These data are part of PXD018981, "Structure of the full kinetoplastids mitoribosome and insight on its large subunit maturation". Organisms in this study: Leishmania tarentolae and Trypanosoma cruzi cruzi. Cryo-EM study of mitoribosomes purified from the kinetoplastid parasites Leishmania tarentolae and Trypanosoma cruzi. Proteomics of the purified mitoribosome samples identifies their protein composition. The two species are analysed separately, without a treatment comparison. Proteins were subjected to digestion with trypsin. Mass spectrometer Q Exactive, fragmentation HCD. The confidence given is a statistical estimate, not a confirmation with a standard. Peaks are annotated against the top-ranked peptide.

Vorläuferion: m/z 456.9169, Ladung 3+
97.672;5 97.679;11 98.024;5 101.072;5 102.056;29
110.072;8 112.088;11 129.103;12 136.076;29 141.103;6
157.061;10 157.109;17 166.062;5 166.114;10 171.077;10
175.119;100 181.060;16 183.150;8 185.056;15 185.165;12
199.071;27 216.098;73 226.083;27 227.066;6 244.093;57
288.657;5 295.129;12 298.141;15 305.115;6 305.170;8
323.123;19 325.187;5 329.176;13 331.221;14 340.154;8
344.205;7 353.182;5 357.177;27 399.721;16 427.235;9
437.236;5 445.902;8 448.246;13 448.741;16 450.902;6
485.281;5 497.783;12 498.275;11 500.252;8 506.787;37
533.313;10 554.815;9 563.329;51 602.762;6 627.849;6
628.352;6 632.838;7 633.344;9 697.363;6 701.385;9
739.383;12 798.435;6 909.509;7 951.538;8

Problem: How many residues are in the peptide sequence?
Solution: The peptide is 11 residues long.

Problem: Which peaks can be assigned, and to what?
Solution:
  102.056 E immonium
  112.088 R-NH3 immonium
  157.109 y1-H2O
  166.114 y2(2+)
  175.119 y1
  216.098 a2
  226.083 b2-H2O
  227.066 b2-NH3
  244.093 b2
  331.221 y2
  340.154 b3-NH3
  344.205 y5(2+)
  357.177 b3
  399.721 y6-H2O(2+)
  448.246 y7-H2O(2+)
  448.741 y7-NH3(2+)
  497.783 y8-H2O(2+)
  498.275 y8-NH3(2+)
  506.787 y8(2+)
  554.815 y9-NH3(2+)
  563.329 y9(2+)
  627.849 y10(2+)
  628.352 y10(2+) 13C
  739.383 internal-PERAER
  798.435 y6-H2O

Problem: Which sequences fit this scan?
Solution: NELVPERAERR (confident)

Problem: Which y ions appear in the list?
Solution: y1, y2, y5, y8, y9 and y10.

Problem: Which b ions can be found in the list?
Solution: b2 and b3.

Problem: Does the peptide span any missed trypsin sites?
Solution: 2, namely after R7 and R10.